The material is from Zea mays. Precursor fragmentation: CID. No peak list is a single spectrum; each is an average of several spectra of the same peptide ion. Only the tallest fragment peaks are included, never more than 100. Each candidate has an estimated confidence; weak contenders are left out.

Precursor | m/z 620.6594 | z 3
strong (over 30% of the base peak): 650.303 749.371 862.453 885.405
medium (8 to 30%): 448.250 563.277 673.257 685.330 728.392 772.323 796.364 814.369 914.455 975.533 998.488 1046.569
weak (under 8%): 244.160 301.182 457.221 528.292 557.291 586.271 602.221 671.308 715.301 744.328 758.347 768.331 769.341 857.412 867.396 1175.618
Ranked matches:
- VLDDLEEALLVSDFGPK (near certain, 99%)
Modifications: none; Calculated mass: 1858.9564 Da; Share of listed intensity explained: 81%; Bonds covered: 10 of 16; Residues the ladder does not order: V1-E6, P16-K17
Annotated peaks: [(749.371, "y7"), (650.303, "y6"), (862.453, "y8"), (885.405, "b8"), (814.369, "b7"), (448.250, "y4"), (563.277, "y5"), (685.330, "b6"), (975.533, "y9"), (998.488, "b9"), (1046.569, "y10"), (796.364, "b7-H2O"), (301.182, "y3"), (867.396, "b8-H2O"), (857.412, "a8"), (244.160, "y2"), (457.221, "internal LDDL"), (1175.618, "y11")]